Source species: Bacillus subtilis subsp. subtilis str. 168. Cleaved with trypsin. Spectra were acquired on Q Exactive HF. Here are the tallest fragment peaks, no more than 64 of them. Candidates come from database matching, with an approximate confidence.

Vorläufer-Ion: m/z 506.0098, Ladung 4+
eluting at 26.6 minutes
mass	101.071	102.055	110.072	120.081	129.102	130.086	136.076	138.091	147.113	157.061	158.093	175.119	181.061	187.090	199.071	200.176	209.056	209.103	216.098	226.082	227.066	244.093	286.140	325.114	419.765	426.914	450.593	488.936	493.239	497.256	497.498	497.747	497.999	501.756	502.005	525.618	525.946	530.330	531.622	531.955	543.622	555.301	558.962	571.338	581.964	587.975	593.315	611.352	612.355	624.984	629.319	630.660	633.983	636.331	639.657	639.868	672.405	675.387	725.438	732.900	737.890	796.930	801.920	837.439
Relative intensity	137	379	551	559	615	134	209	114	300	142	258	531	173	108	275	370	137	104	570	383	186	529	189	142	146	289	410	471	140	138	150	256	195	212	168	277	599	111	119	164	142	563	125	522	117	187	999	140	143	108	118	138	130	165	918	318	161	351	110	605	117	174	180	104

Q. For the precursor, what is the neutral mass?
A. 2020.010 Da. Working: subtract the proton mass 1.00728 from the m/z, then multiply by 4.

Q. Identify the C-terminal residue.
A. R = arginine.

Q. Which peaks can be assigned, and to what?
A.
| m/z | ion |
|---|---|
| 101.071 | immonium Q |
| 102.055 | immonium E |
| 110.072 | immonium H |
| 158.093 | y1-NH3 |
| 175.119 | y1 |
| 209.103 | int. AH |
| 216.098 | a2 |
| 226.082 | b2-H2O |
| 227.066 | b2-NH3 |
| 244.093 | b2 |
| 286.140 | int. PTS |
| 426.914 | y11+++ |
| 450.593 | y12+++ |
| 488.936 | y13+++ |
| 501.756 | precursor-NH3++++ |
| 502.005 | precursor-NH3++++ 13C |
| 531.622 | y14+++ |
| 531.955 | y14+++ 13C |
| 555.301 | y15+++ |
| 571.338 | y10++ |
| 593.315 | y16+++ |
| 636.331 | y17+++ |
| 639.868 | y11++ |
| 672.405 | y6 |
| 675.387 | y12++ |
| 732.900 | y13++ |
| 796.930 | y14++ |

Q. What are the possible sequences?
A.
  NENAQDAHEAIRPTSVLR (confidence 0.99)

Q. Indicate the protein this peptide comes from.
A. DNA topoisomerase 1 (topA, P39814), residues 337 to 354.